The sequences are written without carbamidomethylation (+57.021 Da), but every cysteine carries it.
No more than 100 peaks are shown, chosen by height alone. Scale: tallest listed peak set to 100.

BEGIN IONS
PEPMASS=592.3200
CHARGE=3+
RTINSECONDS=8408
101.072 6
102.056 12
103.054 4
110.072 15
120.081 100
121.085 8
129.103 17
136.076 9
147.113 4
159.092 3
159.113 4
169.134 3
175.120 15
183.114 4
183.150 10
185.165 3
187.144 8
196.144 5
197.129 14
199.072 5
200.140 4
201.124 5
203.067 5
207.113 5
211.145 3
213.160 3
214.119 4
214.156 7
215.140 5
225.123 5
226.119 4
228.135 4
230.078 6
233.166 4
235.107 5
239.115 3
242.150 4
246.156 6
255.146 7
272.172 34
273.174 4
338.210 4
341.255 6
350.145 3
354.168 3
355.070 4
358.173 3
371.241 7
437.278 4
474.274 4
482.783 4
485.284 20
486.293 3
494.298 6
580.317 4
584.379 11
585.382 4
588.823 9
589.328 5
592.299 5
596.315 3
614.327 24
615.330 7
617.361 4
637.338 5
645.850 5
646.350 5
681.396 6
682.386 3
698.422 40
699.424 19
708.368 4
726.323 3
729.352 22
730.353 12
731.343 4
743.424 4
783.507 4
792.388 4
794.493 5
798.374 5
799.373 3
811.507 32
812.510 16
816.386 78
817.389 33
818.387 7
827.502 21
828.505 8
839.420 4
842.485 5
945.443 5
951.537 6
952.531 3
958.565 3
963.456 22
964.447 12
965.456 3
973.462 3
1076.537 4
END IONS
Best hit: KLVGSVNLFSDENVPR selected as M+1, good
Chemical formula: C78H128N22O25; Monoisotopic mass: 1772.9421 Da; Explained intensity: 67%; Bond coverage: 11 of 15; Precursor neutral mass: 1773.938 Da (M+1 peak); Order not shown by the fragments: K1-V3, G4-V6
Identified fragments:
102.056	immonium E
120.081	immonium F
121.085	immonium F isotope
169.134	VP-CO internal
175.120	y1
185.165	LV-CO internal
197.129	VP internal
200.140	NL-CO internal
203.067	SD internal
207.113	FS-CO internal
213.160	LV internal
214.119	VN internal
228.135	NL internal
235.107	FS internal
255.146	y2-NH3
272.172	y2
273.174	y2 isotope
341.255	b3
358.173	GSVN internal
371.241	y3
474.274	VNLF internal
485.284	y4
584.379	b6
585.382	b6 isotope
596.315	y5-H2O
614.327	y5
615.330	y5 isotope
681.396	b7-NH3
698.422	b7
699.424	b7 isotope
729.352	y6
730.353	y6 isotope
783.507	a8
798.374	y7-H2O
799.373	y7-H2O isotope
811.507	b8
812.510	b8 isotope
816.386	y7
817.389	y7 isotope
818.387	y7 2nd isotope
945.443	y8-H2O
958.565	b9
963.456	y8
1076.537	y9

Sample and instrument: Sample origin: Homo sapiens. Sample details: strain: HMEC; material: cell line. Protein cleavage by trypsin. Frag. method: HCD.